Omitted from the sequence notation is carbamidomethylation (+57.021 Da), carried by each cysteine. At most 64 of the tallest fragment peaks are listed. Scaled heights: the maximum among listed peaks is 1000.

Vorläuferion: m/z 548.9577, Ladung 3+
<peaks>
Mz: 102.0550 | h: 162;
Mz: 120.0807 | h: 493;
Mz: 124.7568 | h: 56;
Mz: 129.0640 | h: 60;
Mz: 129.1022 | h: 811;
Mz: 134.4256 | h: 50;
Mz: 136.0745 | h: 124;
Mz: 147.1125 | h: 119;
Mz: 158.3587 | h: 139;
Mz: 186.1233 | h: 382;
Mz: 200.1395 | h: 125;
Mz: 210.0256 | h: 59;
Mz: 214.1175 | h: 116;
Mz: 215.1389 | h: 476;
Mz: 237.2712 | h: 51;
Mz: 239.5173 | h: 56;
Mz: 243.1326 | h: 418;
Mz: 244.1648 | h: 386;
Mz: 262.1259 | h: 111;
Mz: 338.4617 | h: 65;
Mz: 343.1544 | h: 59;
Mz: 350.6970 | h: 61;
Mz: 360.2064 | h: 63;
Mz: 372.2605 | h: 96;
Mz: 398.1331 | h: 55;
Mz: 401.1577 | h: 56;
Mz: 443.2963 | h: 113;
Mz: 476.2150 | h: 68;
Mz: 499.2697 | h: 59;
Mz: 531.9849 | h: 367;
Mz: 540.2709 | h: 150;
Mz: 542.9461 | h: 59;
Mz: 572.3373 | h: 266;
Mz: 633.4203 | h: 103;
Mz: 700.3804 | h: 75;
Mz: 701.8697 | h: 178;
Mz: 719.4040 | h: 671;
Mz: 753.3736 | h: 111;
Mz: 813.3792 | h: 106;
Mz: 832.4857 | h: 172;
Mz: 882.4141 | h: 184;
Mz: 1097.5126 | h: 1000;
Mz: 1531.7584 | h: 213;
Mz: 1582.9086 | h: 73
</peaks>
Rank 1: IENDQGGVIFEAKPK
Estimated confidence: confident, 99%
Other candidates: n/a
Modifications: none | Precursor mass error: -0.4 ppm | Backbone bonds with an ion: 9 of 14 | Observed mass: 1643.851 Da
Identified fragments:
* 102.0550 = immonium E
* 120.0807 = immonium F
* 129.1022 = y1-H2O
* 147.1125 = y1
* 200.1395 = int AK
* 214.1175 = int GGV
* 215.1389 = a2
* 243.1326 = b2
* 244.1648 = y2
* 360.2064 = y6++
* 372.2605 = y3
* 443.2963 = y4
* 542.9461 = prec-H2O+++
* 572.3373 = y5
* 701.8697 = y13++
* 719.4040 = y6
* 813.3792 = b8
* 832.4857 = y7
* 1531.7584 = y14

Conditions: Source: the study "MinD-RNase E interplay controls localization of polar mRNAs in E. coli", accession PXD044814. The sample comes from Escherichia coli. The sample: strain: chi1488 (minicell-producing); material: minicells (cell poles); extract: anti-GFP pull-down of MS2-GFP-bound RNA, on-bead tryptic digest. The proteins were cleaved with trypsin. Instrument | Q Exactive Plus. Charge deconvolution was applied to those fragments whose charge was readable.